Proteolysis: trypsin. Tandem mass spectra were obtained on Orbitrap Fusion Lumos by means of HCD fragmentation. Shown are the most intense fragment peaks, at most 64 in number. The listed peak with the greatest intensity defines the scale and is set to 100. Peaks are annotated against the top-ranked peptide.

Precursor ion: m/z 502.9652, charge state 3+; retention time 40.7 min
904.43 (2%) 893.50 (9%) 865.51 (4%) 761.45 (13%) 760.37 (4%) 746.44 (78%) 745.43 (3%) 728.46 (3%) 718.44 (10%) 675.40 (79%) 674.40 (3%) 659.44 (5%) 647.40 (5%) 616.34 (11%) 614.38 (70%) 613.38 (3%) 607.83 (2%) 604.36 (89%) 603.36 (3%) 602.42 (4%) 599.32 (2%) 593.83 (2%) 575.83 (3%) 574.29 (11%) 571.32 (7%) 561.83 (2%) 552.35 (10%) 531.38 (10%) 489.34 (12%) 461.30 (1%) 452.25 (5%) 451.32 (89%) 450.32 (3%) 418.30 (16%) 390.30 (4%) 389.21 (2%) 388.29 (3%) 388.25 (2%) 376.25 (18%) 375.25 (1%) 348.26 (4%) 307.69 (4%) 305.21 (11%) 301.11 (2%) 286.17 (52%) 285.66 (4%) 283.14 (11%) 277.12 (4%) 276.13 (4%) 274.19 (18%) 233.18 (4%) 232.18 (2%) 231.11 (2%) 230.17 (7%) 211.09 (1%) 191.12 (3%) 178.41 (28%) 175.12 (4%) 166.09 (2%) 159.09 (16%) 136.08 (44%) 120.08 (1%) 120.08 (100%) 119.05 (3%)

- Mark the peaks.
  {"451.32": "y1+", "614.38": "y2+", "307.69": "y2++", "761.45": "y3+", "376.25": "b1+", "489.34": "b2+", "604.36": "b3+", "675.40": "b4+", "746.44": "b5+", "893.50": "b6+", "348.26": "a1+", "647.40": "a4+", "718.44": "a5+", "865.51": "a6+", "120.08": "Imm-F", "136.08": "Imm-Y", "305.21": "cleaved tag"}

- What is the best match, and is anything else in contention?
  1. [TMTpro]-ALDAAFYK[TMTpro], very strong, 99%

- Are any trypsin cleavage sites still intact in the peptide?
  Missed sites: 0.